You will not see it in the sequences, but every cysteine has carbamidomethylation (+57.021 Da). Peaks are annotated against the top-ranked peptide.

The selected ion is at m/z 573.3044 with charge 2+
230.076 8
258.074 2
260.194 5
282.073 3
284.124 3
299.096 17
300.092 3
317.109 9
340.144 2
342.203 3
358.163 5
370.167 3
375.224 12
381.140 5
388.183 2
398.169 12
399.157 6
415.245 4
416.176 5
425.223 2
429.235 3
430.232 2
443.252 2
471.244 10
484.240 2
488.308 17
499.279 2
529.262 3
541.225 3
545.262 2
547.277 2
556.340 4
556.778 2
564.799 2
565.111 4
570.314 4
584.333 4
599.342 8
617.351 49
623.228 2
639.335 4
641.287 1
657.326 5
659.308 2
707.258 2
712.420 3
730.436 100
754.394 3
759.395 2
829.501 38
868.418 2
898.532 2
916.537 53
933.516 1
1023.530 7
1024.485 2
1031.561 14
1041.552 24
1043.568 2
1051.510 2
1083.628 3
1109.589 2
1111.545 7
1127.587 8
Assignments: y2 (260.194) | y3 (375.224) | y4 (488.308) | y5 (617.351) | y6 (730.436) | y7 (829.501) | y8 (916.537) | y9 (1031.561) | b2 (230.076) | b3 (317.109) | b4 (416.176) | b5 (529.262) | y5-H2O (599.342) | y6-H2O (712.420) | y8-H2O (898.532) | b3-H2O (299.096) | b4-H2O (398.169) | a4 (388.183) | precursor-NH3^2+ (564.799) | internal VIE (342.203) | internal ELD (358.163) | internal SVIE (429.235) | internal IELD (471.244)
Peptide call: NDSVIELDLK - near certain
Modifications: none
Molecular formula: C49H84N12O19
Monoisotopic mass: 1144.5976 Da
Order taken from the database: L9-K10

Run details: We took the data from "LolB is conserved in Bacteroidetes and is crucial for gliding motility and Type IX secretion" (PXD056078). Organism of origin: Flavobacterium johnsoniae. The proteins had been digested by trypsin. The experiment used timsTOF Pro as its mass spectrometer.